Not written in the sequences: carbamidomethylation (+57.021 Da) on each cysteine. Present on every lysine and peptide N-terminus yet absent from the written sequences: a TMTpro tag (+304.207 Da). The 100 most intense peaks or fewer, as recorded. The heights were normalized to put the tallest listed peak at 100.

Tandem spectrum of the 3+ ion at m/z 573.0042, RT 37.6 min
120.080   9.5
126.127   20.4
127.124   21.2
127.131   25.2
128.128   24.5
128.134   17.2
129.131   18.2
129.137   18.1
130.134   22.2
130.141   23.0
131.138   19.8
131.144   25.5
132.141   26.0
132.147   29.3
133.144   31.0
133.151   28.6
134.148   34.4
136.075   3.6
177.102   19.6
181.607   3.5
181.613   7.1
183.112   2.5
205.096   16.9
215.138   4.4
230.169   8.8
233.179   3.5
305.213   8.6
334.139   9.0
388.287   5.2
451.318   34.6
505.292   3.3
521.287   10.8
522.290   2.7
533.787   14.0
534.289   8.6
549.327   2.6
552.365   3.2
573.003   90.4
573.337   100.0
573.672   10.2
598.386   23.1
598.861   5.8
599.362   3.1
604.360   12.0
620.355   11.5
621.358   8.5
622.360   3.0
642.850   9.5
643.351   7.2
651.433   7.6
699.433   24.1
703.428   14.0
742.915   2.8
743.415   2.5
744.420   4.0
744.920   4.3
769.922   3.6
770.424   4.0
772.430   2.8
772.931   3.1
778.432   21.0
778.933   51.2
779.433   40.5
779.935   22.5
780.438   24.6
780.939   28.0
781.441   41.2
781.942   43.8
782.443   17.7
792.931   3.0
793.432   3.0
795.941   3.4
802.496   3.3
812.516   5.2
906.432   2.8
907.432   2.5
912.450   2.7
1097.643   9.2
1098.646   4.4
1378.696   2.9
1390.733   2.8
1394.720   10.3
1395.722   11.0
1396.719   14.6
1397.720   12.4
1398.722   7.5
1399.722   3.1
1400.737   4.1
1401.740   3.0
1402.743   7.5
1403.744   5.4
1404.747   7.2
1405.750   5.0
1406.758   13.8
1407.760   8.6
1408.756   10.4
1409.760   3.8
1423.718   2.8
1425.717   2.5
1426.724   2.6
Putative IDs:
1. SEVPLVDVTK with a sodium ion in place of a proton (+21.982 Da) (unlocalised) (prob. 40%)
2. something else (prob. 60%)
Precursor neutral mass: 1715.991 Da
Fragment ions: y1 (451.318); y2 (552.365); y3 (651.433); y7 (1097.643); y7^2+ (549.327); y8^2+ (598.861); b2 (521.287); b3 (620.355); y4-18 (770.424); precursor^3+ (573.003); whole tag (305.213); tag reporter (126.127); tag reporter (127.124); tag reporter (127.131); tag reporter (128.128); tag reporter (128.134); tag reporter (129.131); tag reporter (129.137); tag reporter (130.134); tag reporter (130.141); tag reporter (131.138); tag reporter (131.144); tag reporter (132.141); tag reporter (132.147); tag reporter (133.144); tag reporter (133.151); tag reporter (134.148); b2 M+1 (522.290); precursor^3+ M+1 (573.337); precursor^3+ M+2 (573.672); y8^2+ M+1 (599.362); b3 M+1 (621.358); b3 M+2 (622.360); y7 M+1 (1098.646)

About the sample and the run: Biological source: Homo sapiens. Experimental condition: material: Merkel cell carcinoma cells. Protease used: trypsin. Fragmentation was carried out by HCD, with Orbitrap Eclipse as the instrument.